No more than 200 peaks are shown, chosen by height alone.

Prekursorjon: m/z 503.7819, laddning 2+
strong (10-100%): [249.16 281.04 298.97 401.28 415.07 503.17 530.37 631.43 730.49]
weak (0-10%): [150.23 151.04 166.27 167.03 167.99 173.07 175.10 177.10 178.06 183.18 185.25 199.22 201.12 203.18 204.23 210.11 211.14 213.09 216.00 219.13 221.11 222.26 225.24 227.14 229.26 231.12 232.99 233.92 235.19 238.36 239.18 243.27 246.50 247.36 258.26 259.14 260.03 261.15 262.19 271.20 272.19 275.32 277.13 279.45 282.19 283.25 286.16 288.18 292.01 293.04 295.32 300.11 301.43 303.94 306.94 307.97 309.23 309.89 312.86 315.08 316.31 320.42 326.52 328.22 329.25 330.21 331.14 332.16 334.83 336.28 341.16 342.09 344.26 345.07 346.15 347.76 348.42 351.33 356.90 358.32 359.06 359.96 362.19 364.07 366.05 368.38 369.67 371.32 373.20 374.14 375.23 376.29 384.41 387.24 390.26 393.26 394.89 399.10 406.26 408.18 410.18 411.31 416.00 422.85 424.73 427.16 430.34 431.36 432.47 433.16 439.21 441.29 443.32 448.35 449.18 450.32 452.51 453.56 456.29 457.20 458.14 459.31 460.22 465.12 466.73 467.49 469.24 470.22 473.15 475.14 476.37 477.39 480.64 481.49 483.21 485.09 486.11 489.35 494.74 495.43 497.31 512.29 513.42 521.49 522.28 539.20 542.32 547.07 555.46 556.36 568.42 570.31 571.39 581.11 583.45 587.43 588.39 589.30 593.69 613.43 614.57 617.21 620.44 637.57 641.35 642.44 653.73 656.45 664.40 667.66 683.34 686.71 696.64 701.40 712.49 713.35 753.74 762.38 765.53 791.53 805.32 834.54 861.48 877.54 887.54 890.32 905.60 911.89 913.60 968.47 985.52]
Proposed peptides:
1. EFVTELLR, 99%
PTMs: none
Elemental formula: C46H75N11O14
Calculated monoisotopic mass: 1005.5495 Da
Intensity explained: 49%
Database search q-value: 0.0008
Observed mass: 1005.549 Da
Residues whose order the peaks leave open: none
Peaks accounted for:
| m/z | ion |
|---|---|
| 175.10 | y1 |
| 249.16 | a2 |
| 259.14 | b2-H2O |
| 277.13 | b2 |
| 288.18 | y2 |
| 316.31 | y5 2+ |
| 358.32 | b3-H2O |
| 401.28 | y3 |
| 459.31 | b4-H2O |
| 460.22 | b4-H2O isotope |
| 530.37 | y4 |
| 613.43 | y5-H2O |
| 614.57 | y5-H2O isotope |
| 631.43 | y5 |
| 712.49 | y6-H2O |
| 713.35 | y6-H2O isotope |
| 730.49 | y6 |
| 877.54 | y7 |

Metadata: Sample details: run type: fraction series; organism: Candidatus Nanohaloarchaeum antarcticus with Halorubrum lacusprofundi (enrichment co-culture); material: cells (whole cell protein extract); extract: SDS-PAGE gel slice, in-gel trypsin digest; fraction: gel slice 175-315 kDa. Proteolysis: trypsin. Mass spectrometer: Orbitrap Fusion Lumos. Fragment tolerance: 0.5 m/z.